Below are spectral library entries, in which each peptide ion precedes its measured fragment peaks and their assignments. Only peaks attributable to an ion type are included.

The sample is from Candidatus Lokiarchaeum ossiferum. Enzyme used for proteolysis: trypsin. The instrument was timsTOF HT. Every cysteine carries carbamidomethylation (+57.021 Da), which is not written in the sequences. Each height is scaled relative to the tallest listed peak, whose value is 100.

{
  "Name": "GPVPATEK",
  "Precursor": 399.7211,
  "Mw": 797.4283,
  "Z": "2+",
  "moz": [741.416, 644.361, 545.292, 527.284, 523.292, 448.244, 377.205, 371.213, 359.195, 273.153, 236.137],
  "y": [1, 24, 100, 7, 2, 7, 8, 2, 1, 1, 1],
  "ann": ["y7", "y6", "y5", "y5-H2O", "b6", "y4", "y3", "y7^2", "y3-H2O", "y5^2", "b3-H2O"]
}
Confidence in the match: 0.99

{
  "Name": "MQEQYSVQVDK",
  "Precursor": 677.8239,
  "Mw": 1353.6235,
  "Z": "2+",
  "moz": [1096.537, 1095.542, 966.488, 838.432, 668.821, 603.293, 588.331, 489.271, 389.148, 361.205, 260.106, 245.110],
  "y": [100, 85, 22, 71, 28, 55, 30, 36, 60, 31, 26, 26],
  "ann": ["y9 M+1", "y9", "y8", "y7", "precursor-H2O^2", "y10-H2O^2", "y5", "y4", "b3", "y3", "b2", "y2-NH3"]
}
Confidence in the match: 0.99